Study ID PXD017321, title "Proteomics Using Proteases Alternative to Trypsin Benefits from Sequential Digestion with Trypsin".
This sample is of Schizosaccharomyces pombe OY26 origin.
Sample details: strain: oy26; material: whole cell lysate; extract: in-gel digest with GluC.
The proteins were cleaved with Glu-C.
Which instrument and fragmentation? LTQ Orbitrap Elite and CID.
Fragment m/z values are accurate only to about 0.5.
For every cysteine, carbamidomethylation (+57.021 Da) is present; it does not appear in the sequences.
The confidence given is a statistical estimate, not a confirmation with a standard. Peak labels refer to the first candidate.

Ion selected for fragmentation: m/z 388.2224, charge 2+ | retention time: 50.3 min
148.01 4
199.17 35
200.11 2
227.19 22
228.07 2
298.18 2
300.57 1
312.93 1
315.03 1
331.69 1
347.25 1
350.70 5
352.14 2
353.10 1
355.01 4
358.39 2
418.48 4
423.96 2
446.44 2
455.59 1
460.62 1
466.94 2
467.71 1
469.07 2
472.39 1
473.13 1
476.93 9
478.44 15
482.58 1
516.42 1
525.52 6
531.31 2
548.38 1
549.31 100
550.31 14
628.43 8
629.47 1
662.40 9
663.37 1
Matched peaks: 148.01 y1; 478.44 y4; 549.31 y5; 662.40 y6; 227.19 b2; 628.43 b6; 199.17 a2; 550.31 y5 M+1; 629.47 b6 M+1; 663.37 y6 M+1
Sequence: LLAKAME (probable, 95%)
Modifications: none
Calculated monoisotopic mass: 774.4310 Da
Error: -0.9 ppm
Share of listed intensity explained: 77%
Bonds covered: 4 of 6
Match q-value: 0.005
From protein: Heat shock protein 60, mitochondrial (hsp60, Q09864)
Protein's organism: Schizosaccharomyces pombe
Measured neutral mass: 774.430 Da